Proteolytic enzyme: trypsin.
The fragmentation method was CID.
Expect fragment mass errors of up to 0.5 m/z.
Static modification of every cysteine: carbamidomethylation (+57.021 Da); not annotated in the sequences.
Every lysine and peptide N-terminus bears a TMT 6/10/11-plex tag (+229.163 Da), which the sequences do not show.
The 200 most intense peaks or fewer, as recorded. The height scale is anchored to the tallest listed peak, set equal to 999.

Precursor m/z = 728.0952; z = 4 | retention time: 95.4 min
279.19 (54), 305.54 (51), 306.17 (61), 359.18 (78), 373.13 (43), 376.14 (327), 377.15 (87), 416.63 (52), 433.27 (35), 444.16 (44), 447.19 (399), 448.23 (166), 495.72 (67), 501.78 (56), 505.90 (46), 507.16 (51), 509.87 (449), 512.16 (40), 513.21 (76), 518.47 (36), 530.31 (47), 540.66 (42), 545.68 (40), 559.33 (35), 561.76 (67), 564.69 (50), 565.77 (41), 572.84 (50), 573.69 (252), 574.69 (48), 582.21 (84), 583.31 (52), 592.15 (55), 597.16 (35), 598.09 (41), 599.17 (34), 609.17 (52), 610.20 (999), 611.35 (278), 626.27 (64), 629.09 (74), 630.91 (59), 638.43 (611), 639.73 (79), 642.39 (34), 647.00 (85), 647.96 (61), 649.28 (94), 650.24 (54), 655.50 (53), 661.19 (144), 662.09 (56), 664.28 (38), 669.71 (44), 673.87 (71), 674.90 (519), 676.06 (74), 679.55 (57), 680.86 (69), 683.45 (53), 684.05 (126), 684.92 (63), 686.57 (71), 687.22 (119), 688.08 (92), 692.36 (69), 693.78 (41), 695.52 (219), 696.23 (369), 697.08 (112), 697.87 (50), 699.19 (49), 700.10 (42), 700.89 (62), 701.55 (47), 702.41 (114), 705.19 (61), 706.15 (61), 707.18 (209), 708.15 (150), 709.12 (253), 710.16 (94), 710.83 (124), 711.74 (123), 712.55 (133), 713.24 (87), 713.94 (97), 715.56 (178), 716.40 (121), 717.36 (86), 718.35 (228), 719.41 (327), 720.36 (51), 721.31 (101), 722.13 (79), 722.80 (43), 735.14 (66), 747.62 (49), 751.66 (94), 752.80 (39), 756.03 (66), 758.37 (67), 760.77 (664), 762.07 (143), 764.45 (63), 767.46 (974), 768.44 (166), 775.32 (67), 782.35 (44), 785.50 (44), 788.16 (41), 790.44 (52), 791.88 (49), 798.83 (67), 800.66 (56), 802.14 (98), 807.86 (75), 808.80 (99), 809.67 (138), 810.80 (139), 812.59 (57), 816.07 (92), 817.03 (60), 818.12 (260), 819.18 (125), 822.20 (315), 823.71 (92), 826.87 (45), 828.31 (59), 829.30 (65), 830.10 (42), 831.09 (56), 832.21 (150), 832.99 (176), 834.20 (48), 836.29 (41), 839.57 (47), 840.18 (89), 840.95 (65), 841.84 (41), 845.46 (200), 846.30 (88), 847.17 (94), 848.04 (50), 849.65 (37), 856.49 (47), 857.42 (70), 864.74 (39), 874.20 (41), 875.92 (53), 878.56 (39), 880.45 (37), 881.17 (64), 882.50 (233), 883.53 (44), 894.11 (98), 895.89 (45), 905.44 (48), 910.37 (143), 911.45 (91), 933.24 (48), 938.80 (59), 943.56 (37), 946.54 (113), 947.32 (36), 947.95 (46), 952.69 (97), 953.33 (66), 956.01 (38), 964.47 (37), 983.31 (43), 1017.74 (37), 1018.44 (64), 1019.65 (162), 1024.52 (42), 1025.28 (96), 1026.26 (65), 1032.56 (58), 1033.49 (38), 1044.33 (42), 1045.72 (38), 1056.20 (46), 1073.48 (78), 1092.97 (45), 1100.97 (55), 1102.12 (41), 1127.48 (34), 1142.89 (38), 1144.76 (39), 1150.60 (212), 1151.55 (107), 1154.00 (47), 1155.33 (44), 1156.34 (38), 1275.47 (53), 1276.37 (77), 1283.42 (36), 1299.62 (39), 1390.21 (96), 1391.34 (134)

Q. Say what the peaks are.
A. 376.14 y1+ +K | 447.19 y2+ +A | 610.20 y3+ +Y | 709.12 y4+ +V | 760.77 y11++ | 818.12 y12++ +D | 882.50 y13++ +E | 946.54 y14++ +Q | 832.21 b5+ | 1018.44 b6+ +W | 509.87 b6++ | 638.43 b8++ +QE | 1150.60 b17++ | 808.80 b11++ or y12-H2O++ | 377.15 y1+ M+1 | 448.23 y2+ M+1 | 611.35 y3+ M+1 | 710.16 y4+ M+1

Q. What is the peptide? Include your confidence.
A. {"EPTM[Oxidation]QWQEDPEPEDENVYAK": "99%"}

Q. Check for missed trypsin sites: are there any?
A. Missed sites: 0.

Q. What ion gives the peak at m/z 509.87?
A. Peak m/z 509.87 -> b6++: the first 6 residues (EPTMQW), charge 2+.

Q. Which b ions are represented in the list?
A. b5, b6, b8 and b17.

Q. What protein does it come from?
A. NADH dehydrogenase [ubiquinone] 1 beta subcomplex subunit 11, mitochondrial (Ndufb11, O09111, Mus musculus), residues 48 to 67.